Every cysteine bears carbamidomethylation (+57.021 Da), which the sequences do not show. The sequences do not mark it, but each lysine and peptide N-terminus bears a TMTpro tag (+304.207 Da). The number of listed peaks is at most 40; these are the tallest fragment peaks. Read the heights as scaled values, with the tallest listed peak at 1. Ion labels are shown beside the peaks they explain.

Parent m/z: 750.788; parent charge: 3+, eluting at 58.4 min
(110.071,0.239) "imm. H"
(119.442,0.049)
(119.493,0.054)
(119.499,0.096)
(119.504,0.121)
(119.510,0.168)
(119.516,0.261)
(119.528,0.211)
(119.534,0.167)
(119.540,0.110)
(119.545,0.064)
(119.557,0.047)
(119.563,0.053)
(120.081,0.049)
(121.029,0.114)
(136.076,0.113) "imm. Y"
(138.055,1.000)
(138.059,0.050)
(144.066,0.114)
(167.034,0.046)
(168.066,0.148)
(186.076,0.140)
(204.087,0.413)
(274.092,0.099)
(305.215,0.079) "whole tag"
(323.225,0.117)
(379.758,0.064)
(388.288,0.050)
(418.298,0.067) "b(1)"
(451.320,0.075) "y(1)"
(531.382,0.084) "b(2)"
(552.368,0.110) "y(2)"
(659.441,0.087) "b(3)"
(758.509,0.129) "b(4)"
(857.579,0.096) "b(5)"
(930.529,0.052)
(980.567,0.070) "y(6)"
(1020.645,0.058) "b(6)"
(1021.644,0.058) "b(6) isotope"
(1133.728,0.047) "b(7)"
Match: LLQVVYLHSNNITK [0.99]
Theoretical neutral mass: 2249.3393 Da | Intensity explained: 25% | Measured neutral mass: 2249.342 Da | Order not shown by the fragments: S9-I12

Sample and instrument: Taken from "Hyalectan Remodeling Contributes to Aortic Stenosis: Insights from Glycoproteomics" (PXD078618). This one is from Homo sapiens. Digestion of the proteins employed trypsin. The fragmentation method was HCD, and the measurements were made on Orbitrap Ascend.